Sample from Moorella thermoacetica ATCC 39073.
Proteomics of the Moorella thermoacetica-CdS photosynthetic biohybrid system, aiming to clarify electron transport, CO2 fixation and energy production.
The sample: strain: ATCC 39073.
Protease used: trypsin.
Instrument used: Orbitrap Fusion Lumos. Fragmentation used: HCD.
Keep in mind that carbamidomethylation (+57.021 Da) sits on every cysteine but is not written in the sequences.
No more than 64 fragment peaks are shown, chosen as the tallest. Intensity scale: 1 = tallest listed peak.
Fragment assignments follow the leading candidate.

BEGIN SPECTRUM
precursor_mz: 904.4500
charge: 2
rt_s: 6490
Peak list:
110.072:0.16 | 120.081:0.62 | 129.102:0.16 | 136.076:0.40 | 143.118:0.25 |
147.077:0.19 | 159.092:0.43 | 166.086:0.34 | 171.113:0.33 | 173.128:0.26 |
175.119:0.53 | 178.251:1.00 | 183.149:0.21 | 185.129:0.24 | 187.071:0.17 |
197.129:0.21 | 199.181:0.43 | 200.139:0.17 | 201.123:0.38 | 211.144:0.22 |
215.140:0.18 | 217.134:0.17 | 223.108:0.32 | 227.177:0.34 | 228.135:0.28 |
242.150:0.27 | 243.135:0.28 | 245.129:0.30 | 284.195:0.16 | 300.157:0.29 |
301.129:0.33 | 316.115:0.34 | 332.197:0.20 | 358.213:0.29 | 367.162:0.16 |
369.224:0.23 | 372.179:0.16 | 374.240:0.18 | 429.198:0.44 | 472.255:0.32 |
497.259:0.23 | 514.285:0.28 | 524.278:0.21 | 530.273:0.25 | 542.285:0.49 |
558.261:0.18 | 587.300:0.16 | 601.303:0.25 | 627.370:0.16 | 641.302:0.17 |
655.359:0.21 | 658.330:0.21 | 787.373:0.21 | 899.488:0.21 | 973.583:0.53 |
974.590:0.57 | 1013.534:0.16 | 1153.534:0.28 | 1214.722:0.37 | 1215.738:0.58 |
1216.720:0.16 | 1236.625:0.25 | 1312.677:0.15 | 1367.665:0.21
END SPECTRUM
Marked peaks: y1 = 166.086, y2 = 223.108, y4 = 367.162, y10 = 1153.534, b2 = 227.177, b3 = 284.195, b5 = 542.285, b6 = 655.359, b8 = 899.488, b11 = 1312.677, b5-H2O = 524.278, a2 = 199.181, a5 = 514.285, a6 = 627.370, int LGE = 300.157, int GEE = 316.115, int IPF = 358.213, int EEI = 372.179, int LGEE = 429.198, int PFIN = 472.255, int PFINWE = 787.373, immonium F = 120.081, immonium W = 159.092
Putative IDs:
1. LLGEEIPFINWESGGF | 0.99
Explained intensity: 37%
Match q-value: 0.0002
Observed mass: 1806.885 Da
Specificity: one end was not made by the enzyme